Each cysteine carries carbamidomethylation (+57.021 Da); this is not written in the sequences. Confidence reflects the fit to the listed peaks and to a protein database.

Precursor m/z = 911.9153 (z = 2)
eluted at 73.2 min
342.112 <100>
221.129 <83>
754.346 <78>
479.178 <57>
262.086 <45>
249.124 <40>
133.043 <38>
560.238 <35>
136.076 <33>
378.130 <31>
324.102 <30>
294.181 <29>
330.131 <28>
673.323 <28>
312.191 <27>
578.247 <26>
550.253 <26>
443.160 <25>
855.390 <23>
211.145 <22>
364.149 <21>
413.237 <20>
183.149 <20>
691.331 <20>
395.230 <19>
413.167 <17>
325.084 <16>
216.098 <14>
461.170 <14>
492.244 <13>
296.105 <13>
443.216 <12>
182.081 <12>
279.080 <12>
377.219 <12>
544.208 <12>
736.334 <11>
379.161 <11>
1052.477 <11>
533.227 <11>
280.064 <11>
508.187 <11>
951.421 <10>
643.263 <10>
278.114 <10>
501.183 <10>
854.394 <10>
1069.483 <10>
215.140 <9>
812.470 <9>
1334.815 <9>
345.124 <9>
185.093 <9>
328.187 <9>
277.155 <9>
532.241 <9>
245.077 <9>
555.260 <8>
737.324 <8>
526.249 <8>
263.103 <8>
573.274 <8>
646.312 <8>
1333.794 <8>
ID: TFDDVLYNTPLTTCY
Estimated probability: 99%
Other possibilities: nothing close
Mods: only the fixed ones
Theoretical neutral mass: 1821.8131 Da
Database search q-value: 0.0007
Neutral mass: 1821.816 Da
Order taken from the database: T1-F2, P10-L11
Interpreted peaks:
ion	m/z
y2	342.112
a2	221.129
y6	754.346
b4	479.178
int(TC)	262.086
b2	249.124
immonium C(cam)	133.043
b5-18	560.238
immonium Y	136.076
int(FDD)	378.130
y2-18	324.102
int(TPL-18)	294.181
int(DDV)	330.131
b6-18	673.323
int(TPL)	312.191
b5	578.247
a5	550.253
y3	443.160
y7	855.390
int(PL)	211.145
b3	364.149
int(TPLT)	413.237
int(PL-28)	183.149
b6	691.331
int(NT)	216.098
b4-18	461.170
int(LYNT)	492.244
int(DDVL)	443.216
y1	182.081
y4	544.208
y6-18	736.334
int(YNT)	379.161
int(YN)	278.114
b7	854.394
b9	1069.483
int(LT)	215.140
int(DVL)	328.187
int(LY)	277.155
int(FD)	263.103
int(PLTTC)	573.274

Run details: Protease used: trypsin. Fragmentation | HCD.